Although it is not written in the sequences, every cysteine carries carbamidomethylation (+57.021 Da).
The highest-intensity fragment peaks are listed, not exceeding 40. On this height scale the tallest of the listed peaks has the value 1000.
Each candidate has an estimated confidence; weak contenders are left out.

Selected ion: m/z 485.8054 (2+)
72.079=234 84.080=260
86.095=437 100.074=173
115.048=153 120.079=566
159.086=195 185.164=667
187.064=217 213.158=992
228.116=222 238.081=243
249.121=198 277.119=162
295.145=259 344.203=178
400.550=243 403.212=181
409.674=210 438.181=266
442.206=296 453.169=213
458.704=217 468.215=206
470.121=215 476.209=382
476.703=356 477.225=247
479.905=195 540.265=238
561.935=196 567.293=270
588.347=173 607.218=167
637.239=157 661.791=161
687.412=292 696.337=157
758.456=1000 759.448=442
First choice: LVAVSNVIR (high, 90%)
PTMs: none
Calculated mass: 969.5971 Da
Matched intensity: 33%
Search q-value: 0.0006
Precursor neutral mass: 969.596 Da
Identified fragments: 588.35 y5 | 687.41 y6 +V | 758.46 y7 +A | 213.16 b2 +LV | 185.16 a2 | 72.08 immonium V | 86.10 immonium L/I

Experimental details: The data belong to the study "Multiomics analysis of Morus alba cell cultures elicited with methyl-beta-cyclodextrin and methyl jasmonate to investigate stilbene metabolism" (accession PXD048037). The analysed material came from Morus alba. Experimental condition: material: suspension culture cells; extract: total protein, phenol extraction, tryptic digest; time: 48 h. The digest was prepared with trypsin. Which instrument and fragmentation? 6550 iFunnel Q-TOF LC/MS and CID.